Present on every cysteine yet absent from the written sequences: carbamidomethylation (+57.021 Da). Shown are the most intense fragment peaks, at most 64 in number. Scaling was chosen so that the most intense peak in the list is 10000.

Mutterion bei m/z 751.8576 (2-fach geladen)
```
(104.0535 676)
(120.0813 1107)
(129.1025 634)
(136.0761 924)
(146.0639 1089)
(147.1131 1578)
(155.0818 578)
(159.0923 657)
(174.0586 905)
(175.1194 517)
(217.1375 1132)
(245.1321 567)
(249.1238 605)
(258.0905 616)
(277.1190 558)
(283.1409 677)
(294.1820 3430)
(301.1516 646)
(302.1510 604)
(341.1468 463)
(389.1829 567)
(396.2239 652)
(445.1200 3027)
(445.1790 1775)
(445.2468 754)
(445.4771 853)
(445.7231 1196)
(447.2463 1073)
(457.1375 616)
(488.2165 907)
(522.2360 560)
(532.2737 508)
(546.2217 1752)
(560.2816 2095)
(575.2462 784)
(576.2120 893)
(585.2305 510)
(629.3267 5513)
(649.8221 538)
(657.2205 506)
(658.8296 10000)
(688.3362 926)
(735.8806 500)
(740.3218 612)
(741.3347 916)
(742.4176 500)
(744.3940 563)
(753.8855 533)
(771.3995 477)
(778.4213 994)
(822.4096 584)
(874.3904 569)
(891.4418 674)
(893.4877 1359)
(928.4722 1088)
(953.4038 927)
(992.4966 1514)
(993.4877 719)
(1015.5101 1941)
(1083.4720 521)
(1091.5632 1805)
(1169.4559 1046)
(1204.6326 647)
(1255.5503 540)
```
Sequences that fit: {"ADPGFSGELPPGSSGK": "high, 99%"}
Mods: none
Chemical formula: C65H99N17O24
Monoisotopic mass: 1501.7049 Da
Mass error: -2.8 ppm
Explained intensity: 37%
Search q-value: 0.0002
Protein: G protein-regulated inducer of neurite outgrowth 1 (Gprin1, A0A8I6AJM0)
Position in protein: 233-248
Protein's organism: Rattus norvegicus
Neutral mass: 1501.701 Da
Marked peaks:
| m/z | ion |
|---|---|
| 120.0813 | imm F |
| 129.1025 | y1-H2O |
| 147.1131 | y1 |
| 302.1510 | internal PGF |
| 341.1468 | b4 |
| 389.1829 | internal PGFS |
| 488.2165 | b5 |
| 532.2737 | y6 |
| 575.2462 | b6 |
| 629.3267 | y7 |
| 649.8221 | y14-H2O 2+ |
| 658.8296 | y14 2+ |
| 742.4176 | y8 |
| 874.3904 | b9 |
| 928.4722 | y10 |
| 1015.5101 | y11 |

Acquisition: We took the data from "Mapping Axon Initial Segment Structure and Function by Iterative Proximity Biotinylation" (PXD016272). Biological source: Rattus norvegicus. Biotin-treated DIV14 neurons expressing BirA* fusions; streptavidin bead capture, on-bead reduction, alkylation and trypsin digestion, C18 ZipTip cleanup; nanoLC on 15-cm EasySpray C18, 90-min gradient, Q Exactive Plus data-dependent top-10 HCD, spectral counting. The sample: strain: Sprague-Dawley; material: primary hippocampal neurons; extract: streptavidin pull-down of biotinylated proteins. Proteolysis was carried out with trypsin. Fragmentation by HCD.